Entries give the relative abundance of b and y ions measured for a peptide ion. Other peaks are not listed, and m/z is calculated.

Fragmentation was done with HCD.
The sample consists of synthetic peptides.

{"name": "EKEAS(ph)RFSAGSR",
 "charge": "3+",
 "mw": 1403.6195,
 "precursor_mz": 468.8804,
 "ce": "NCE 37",
 "mass_to_charge": [175.1190, 258.1448, 262.1510, 312.6586, 319.1725, 387.1874, 390.2096, 390.7092, 391.1656, 477.2416, 624.3100],
 "RelativeIntensity": [59, 7, 10, 3, 57, 9, 70, 23, 17, 100, 84],
 "ion": ["y1", "b2", "y2", "y6^2+", "y3", "b3", "y4", "y7^2+", "b6^2+", "y5", "y6"]}

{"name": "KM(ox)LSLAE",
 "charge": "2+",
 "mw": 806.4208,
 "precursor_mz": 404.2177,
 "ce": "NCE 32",
 "mass_to_charge": [148.0604, 219.0975, 276.1376, 389.2217, 476.2537, 589.3378, 660.3749],
 "RelativeIntensity": [100, 29, 4, 5, 16, 31, 8],
 "ion": ["y1", "y2", "b2", "b3", "b4", "b5", "b6"]}

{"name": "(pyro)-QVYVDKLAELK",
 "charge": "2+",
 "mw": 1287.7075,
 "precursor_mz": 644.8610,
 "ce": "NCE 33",
 "mass_to_charge": [147.1128, 211.1077, 260.1969, 351.2314, 374.1711, 389.2395, 408.7449, 458.2791, 460.2766, 473.2395, 539.8108, 573.3607, 588.2664, 701.4556, 716.3614, 816.4825, 829.4454, 915.5510, 1029.5251, 1078.6143, 1142.6093],
 "RelativeIntensity": [100, 6, 76, 6, 57, 16, 8, 27, 35, 20, 45, 33, 9, 30, 4, 83, 21, 29, 19, 8, 3],
 "ion": ["y1", "b2", "y2", "y6^2+", "b3", "y3", "y7^2+", "y8^2+", "y4", "b4", "y9^2+", "y5", "b5", "y6", "b6", "y7", "b7", "y8", "b9", "y9", "b10"]}

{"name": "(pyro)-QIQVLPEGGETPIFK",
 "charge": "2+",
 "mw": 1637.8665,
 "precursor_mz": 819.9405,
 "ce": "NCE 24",
 "mass_to_charge": [147.1128, 294.1812, 353.1819, 452.2504, 504.3181, 537.7769, 565.3344, 594.3190, 605.3657, 791.4298, 848.4512, 977.4938, 1074.5466, 1187.6306, 1286.6991],
 "RelativeIntensity": [2, 3, 48, 92, 7, 9, 21, 6, 2, 2, 5, 2, 100, 10, 1],
 "ion": ["y1", "y2", "b3", "b4", "y4", "y10^2+", "b5", "y11^2+", "y5", "y7", "y8", "y9", "y10", "y11", "y12"]}

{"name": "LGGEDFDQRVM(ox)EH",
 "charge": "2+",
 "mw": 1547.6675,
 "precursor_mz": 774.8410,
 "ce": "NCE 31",
 "mass_to_charge": [156.0768, 171.1128, 228.1343, 285.1194, 357.1768, 408.1951, 432.1548, 472.2038, 531.2231, 539.2427, 596.7562, 619.2722, 661.2775, 687.3243, 689.7883, 718.2990, 815.3829, 930.4098, 1018.4589, 1077.4781, 1117.5272, 1192.5051, 1264.5626, 1393.6052, 1435.5907],
 "RelativeIntensity": [100, 13, 14, 13, 8, 4, 12, 11, 4, 8, 6, 3, 3, 10, 12, 18, 16, 12, 10, 6, 7, 6, 5, 8, 3],
 "ion": ["y1", "b2", "b3", "y2", "b4", "y6^2+", "y3", "b5", "y4", "y8^2+", "y9^2+", "b6", "y10^2+", "y5", "y11^2+", "y12^2+", "y6", "y7", "b9", "y8", "b10", "y9", "b11", "b12", "y12"]}

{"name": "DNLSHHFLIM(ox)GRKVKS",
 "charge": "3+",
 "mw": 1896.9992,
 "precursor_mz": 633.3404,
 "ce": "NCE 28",
 "mass_to_charge": [106.0499, 230.0771, 234.1448, 343.1612, 426.1934, 430.1932, 467.7787, 482.7354, 539.2775, 567.2521, 597.8550, 612.7952, 666.3845, 674.4308, 704.3110, 734.9139, 778.4299, 821.4662, 832.9381, 834.9720, 851.3795, 934.5502, 964.4636],
 "RelativeIntensity": [9, 89, 22, 23, 17, 15, 6, 38, 14, 9, 23, 8, 55, 6, 14, 51, 100, 17, 20, 28, 8, 8, 11],
 "ion": ["y1", "b2", "y2", "b3", "b7^2+", "b4", "y8^2+", "b8^2+", "b9^2+", "b5", "y10^2+", "b10^2+", "y11^2+", "y6", "b6", "y12^2+", "y13^2+", "y7", "b14^2+", "y14^2+", "b7", "y8", "b8"]}